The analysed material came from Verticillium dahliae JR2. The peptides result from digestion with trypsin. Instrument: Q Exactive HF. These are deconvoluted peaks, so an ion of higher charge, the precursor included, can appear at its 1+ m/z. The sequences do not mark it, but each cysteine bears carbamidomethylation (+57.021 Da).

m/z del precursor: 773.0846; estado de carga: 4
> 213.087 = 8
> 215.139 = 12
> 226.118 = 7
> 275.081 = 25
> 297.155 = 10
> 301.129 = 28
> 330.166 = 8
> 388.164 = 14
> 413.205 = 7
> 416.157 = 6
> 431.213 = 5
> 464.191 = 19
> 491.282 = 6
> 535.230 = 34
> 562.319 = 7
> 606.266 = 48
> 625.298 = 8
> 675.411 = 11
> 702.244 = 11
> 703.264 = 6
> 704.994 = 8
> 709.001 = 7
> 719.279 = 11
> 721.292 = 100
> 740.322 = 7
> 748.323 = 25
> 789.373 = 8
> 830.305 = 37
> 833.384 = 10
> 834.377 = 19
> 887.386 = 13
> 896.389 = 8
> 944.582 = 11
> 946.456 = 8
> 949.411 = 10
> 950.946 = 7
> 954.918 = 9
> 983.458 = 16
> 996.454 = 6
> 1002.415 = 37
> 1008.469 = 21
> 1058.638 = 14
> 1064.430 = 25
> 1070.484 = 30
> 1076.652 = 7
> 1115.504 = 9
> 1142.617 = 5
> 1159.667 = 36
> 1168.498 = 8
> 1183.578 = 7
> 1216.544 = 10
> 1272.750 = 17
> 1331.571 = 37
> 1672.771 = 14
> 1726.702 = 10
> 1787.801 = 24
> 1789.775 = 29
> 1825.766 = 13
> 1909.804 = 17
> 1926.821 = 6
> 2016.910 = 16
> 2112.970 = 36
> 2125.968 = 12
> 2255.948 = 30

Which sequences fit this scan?
1. YHN(+0.98)GNDQPQGFGHICVTVDDIDAACER, 95%

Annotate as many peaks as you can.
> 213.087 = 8 [none]
> 215.139 = 12 [none]
> 226.118 = 7 [QP internal]
> 275.081 = 25 [none]
> 297.155 = 10 [none]
> 301.129 = 28 [b2+]
> 330.166 = 8 [none]
> 388.164 = 14 [a3+]
> 413.205 = 7 [none]
> 416.157 = 6 [b3+]
> 431.213 = 5 [none]
> 464.191 = 19 [y3+]
> 491.282 = 6 [none]
> 535.230 = 34 [y4+]
> 562.319 = 7 [none]
> 606.266 = 48 [y5+]
> 625.298 = 8 [none]
> 675.411 = 11 [none]
> 702.244 = 11 [b6+]
> 703.264 = 6 [none]
> 704.994 = 8 [none]
> 709.001 = 7 [none]
> 719.279 = 11 [none]
> 721.292 = 100 [y6+]
> 740.322 = 7 [none]
> 748.323 = 25 [none]
> 789.373 = 8 [none]
> 830.305 = 37 [b7+]
> 833.384 = 10 [none]
> 834.377 = 19 [y7+]
> 887.386 = 13 [none]
> 896.389 = 8 [none]
> 944.582 = 11 [none]
> 946.456 = 8 [none]
> 949.411 = 10 [y8+]
> 950.946 = 7 [none]
> 954.918 = 9 [b17-H2O++]
> 983.458 = 16 [none]
> 996.454 = 6 [none]
> 1002.415 = 37 [none]
> 1008.469 = 21 [none]
> 1058.638 = 14 [none]
> 1064.430 = 25 [y9+]
> 1070.484 = 30 [none]
> 1076.652 = 7 [none]
> 1115.504 = 9 [none]
> 1142.617 = 5 [none]
> 1159.667 = 36 [none]
> 1168.498 = 8 [none]
> 1183.578 = 7 [none]
> 1216.544 = 10 [none]
> 1272.750 = 17 [none]
> 1331.571 = 37 [none]
> 1672.771 = 14 [none]
> 1726.702 = 10 [b15+]
> 1787.801 = 24 [none]
> 1789.775 = 29 [none]
> 1825.766 = 13 [b16+]
> 1909.804 = 17 [b17-NH3+]
> 1926.821 = 6 [b17+]
> 2016.910 = 16 [y18-H2O+]
> 2112.970 = 36 [none]
> 2125.968 = 12 [none]
> 2255.948 = 30 [b20+]

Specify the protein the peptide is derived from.
Lactoylglutathione lyase (GLO1, Q1PS19), residues 275 to 301; it is shared, with other genes numbering 1.

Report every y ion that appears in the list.
y3, y4, y5, y6, y7, y8 and y9.

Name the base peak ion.
What appears at m/z 721.292 is y6+, namely the last 6 residues (DAACER), charge 1+.